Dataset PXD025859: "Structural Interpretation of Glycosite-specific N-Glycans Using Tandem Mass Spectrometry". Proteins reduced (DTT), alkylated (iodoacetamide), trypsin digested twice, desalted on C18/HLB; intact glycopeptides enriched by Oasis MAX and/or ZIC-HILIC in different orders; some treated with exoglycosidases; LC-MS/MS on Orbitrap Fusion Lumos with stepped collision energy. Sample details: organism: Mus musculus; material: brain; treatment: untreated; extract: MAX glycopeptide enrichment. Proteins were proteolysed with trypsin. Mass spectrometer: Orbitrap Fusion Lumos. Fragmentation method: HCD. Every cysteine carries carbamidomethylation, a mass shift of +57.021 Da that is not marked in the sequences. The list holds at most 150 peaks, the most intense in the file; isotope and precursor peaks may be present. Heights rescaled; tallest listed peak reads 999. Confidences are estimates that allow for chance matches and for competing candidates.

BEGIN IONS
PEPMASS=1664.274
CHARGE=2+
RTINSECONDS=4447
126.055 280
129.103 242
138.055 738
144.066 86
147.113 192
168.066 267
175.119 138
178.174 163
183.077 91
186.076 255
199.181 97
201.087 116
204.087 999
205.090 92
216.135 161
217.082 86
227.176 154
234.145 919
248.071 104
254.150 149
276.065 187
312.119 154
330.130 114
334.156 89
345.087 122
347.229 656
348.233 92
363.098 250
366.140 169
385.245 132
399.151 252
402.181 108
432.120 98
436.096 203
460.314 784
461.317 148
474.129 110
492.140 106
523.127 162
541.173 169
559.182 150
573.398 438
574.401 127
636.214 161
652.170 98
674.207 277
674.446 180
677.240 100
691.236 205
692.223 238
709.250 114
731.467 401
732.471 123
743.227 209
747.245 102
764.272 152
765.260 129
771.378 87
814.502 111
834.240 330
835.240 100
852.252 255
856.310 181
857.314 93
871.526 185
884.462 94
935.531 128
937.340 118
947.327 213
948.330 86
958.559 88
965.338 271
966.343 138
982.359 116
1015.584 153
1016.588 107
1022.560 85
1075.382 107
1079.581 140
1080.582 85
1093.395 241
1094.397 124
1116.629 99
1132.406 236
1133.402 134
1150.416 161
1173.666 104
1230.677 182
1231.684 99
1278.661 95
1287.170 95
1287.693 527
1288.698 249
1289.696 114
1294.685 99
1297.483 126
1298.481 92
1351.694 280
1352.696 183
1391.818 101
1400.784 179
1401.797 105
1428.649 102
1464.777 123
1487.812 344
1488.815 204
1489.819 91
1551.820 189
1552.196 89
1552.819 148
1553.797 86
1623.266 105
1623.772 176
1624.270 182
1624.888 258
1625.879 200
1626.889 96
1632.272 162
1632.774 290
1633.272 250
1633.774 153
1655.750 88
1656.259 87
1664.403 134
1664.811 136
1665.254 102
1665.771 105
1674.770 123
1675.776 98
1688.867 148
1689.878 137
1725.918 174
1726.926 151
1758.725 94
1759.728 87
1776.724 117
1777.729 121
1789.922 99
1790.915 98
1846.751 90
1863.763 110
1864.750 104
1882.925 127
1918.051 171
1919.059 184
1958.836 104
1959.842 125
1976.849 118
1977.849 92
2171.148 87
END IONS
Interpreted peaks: 147.113 is y1, 234.145 is y2, 347.229 is y3, 460.314 is y4, 573.398 is y5, 674.446 is y6, 731.467 is y7, 935.531 is y9, 1022.560 is y10, 1079.581 is y11, 1351.694 is y15, 1464.777 is y16, 1551.820 is y17, 1688.867 is y18, 1789.922 is y19, 201.087 is b2, 330.130 is b3, 692.223 is b6, 852.252 is b7, 965.338 is b8, 1093.395 is b9, 1150.416 is b10, 1297.483 is b11, 1776.724 is b15, 1863.763 is b16, 1976.849 is b17, 129.103 is y1-H2O, 216.135 is y2-H2O, 814.502 is y8-CH4SO, 871.526 is y9-CH4SO, 958.559 is y10-CH4SO, 1015.584 is y11-CH4SO, 1116.629 is y12-CH4SO, 1230.677 is y14-CH4SO, 1287.693 is y15-CH4SO, 1400.784 is y16-CH4SO, 1487.812 is y17-CH4SO, 1725.918 is y19-CH4SO, 2171.148 is y23-CH4SO, 183.077 is b2-H2O, 312.119 is b3-H2O, 399.151 is b4-H2O, 559.182 is b5-H2O, 674.207 is b6-H2O, 834.240 is b7-H2O, 947.327 is b8-H2O, 1075.382 is b9-H2O, 1132.406 is b10-H2O, 1758.725 is b15-H2O, 1958.836 is b17-H2O, 937.340 is a8, 1632.272 is prec-CH4SO 2+, 1655.750 is prec-NH3 2+, 199.181 is int. LL-CO, 217.082 is int. ES, 227.176 is int. LL, 248.071 is int. SC, 276.065 is int. CD, 345.087 is int. SCD-H2O, 363.098 is int. SCD, 385.245 is int. GTLL, 402.181 is int. CLQ, 436.096 is int. CDC, 492.140 is int. ESCD, 523.127 is int. SCDC, 348.233 is y3 M+1, 461.317 is y4 M+1, 574.401 is y5 M+1, 732.471 is y7 M+1, 835.240 is b7-H2O M+1, 948.330 is b8-H2O M+1, 966.343 is b8 M+1, 1016.588 is y11-CH4SO M+1, 1080.582 is y11 M+1, 1094.397 is b9 M+1, 1133.402 is b10-H2O M+1, 1231.684 is y14-CH4SO M+1, 1288.698 is y15-CH4SO M+1, 1289.696 is y15-CH4SO M+2, 1298.481 is b11 M+1, 1352.696 is y15 M+1, 1401.797 is y16-CH4SO M+1, 1488.815 is y17-CH4SO M+1, 1489.819 is y17-CH4SO M+2, 1552.819 is y17 M+1, 1632.774 is prec-CH4SO 2+ M+1, 1633.272 is prec-CH4SO 2+ M+2, 1633.774 is prec-CH4SO 2+ M+3, 1656.259 is prec-NH3 2+ M+1, 1689.878 is y18 M+1, 1726.926 is y19-CH4SO M+1, 1759.728 is b15-H2O M+1, 1777.729 is b15 M+1, 1790.915 is y19 M+1, 1959.842 is b17-H2O M+1, 1977.849 is b17 M+1
Putative peptide: EAESCDCLQGFQLTHSLGGGTGSGM[Oxidation]GTLLISK
ID confidence: 85%
Also possible: EAESCDCLQGFQLTHSLGGGTGSGM[Oxidation]GTLLLSK, 15%
The I/L forms fit the peaks equally well.
Mods: oxidation on M25
Molecular formula: C137H223N39O51S3
Intensity explained: 66%
Bond coverage: 23 of 31
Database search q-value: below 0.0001
Observed mass: 3326.533 Da
Stretches of unproven order: E1-A2, S4-D6, Q12-L13, G18-T21, G24-M25